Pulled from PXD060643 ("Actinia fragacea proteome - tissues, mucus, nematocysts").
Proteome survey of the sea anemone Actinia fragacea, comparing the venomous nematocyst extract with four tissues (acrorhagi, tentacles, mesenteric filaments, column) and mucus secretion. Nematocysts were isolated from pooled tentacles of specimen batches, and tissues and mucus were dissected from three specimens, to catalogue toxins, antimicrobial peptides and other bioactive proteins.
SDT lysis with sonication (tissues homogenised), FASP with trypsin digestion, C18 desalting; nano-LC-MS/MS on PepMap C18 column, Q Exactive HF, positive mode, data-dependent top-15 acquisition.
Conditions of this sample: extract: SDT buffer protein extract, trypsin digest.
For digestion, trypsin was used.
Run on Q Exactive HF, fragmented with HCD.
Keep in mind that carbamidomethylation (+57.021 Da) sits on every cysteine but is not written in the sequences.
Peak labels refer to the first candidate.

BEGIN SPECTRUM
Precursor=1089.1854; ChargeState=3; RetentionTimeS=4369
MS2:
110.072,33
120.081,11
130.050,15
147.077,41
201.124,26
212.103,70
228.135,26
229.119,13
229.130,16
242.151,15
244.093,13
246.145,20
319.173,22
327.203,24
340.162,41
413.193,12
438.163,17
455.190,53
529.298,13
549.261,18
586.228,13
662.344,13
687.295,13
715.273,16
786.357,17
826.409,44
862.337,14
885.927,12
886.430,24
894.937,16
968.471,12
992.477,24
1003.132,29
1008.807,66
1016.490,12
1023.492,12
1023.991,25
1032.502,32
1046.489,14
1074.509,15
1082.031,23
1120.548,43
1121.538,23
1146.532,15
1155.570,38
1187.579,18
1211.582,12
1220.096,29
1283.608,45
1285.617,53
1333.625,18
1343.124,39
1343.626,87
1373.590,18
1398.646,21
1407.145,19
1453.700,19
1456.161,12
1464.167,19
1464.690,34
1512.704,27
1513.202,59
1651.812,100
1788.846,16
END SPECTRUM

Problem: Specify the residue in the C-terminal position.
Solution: It is arginine (R).

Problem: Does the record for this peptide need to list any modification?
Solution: No, none to report.

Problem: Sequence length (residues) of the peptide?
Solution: The peptide has 30 residues.

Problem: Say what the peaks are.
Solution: {"imm(H)": 110.072, "imm(F)": 120.081, "internal PN": 212.103, "internal VQ": 228.135, "b3+": 242.151, "internal QD": 244.093, "y3+": 319.173, "internal PNQ": 340.162, "internal QFH": 413.193, "internal PNQD": 455.190, "y5+": 549.261, "internal PNQDM": 586.228, "y6+": 662.344, "internal PNQDME": 715.273, "y16++": 826.409, "y17-H2O++": 885.927, "y17-NH3++": 886.430, "y17++": 894.937, "y18++": 968.471, "y9+": 992.477, "y27+++": 1008.807, "y19-H2O++": 1023.492, "y19-NH3++": 1023.991, "y19++": 1032.502, "y10-NH3+": 1046.489, "y20++": 1082.031, "y11+": 1120.548, "y21++": 1155.570, "y22-NH3++": 1211.582, "y22++": 1220.096, "y12+": 1283.608, "y23++": 1285.617, "y24++": 1343.124, "y24++ isotope": 1343.626, "y25-NH3++": 1398.646, "y25++": 1407.145, "y14+": 1453.700, "y26++": 1464.167, "y27++": 1512.704, "y27++ isotope": 1513.202, "y16+": 1651.812, "y17+": 1788.846}

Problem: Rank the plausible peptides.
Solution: AGLPNQDMEFVQFHPTGIYGAGCLITEGSR (confident, 99%)